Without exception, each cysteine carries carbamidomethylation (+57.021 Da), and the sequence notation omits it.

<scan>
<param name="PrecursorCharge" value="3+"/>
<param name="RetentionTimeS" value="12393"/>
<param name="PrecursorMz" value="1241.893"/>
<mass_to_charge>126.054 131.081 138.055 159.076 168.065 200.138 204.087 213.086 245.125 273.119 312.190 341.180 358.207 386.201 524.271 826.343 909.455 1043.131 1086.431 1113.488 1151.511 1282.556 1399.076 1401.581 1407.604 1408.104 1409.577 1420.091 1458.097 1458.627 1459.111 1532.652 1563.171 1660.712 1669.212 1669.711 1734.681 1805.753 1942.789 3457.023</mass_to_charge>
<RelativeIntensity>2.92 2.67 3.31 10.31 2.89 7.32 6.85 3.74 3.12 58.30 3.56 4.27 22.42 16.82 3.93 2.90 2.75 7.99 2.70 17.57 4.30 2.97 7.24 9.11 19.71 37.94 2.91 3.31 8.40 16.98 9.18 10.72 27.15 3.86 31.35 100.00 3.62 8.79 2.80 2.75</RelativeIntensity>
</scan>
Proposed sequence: SANIPDPLTPSESTQELHASDMPEYSVTNEFCR at M+1 (confidence 90%)
PTMs: only the fixed ones
Elemental formula: C157H240N42O59S2
Backbone bonds with an ion: 12 of 32
Order taken from the database: S1-A2, P5-D6, P7-L8, P10-L17, S20-D21, P23-V27, T28-R33
Assignments:
ion	m/z
y(6)	826.343
y(11)	1401.581
y(12)	1532.652
y(14)	1734.681
y(15)	1805.753
y(16)	1942.789
y(24)++	1407.604
y(25)++	1458.097
y(27)++	1563.171
y(29)++	1669.212
b(2)	159.076
b(3)	273.119
b(4)	386.201
b(9)	909.455
y(24)-NH3++	1399.076
y(29)-NH3++	1660.712
a(2)	131.081
a(3)	245.125
a(4)	358.207
int. PD	213.086
int. PLT	312.190
int. PDPLT	524.271
y(24)++ 13C	1408.104
y(29)++ 13C	1669.711

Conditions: Source species: Homo sapiens. Sample details: fraction: 02. The peptides come from proteins digested with trypsin. Peptide fragmentation: HCD.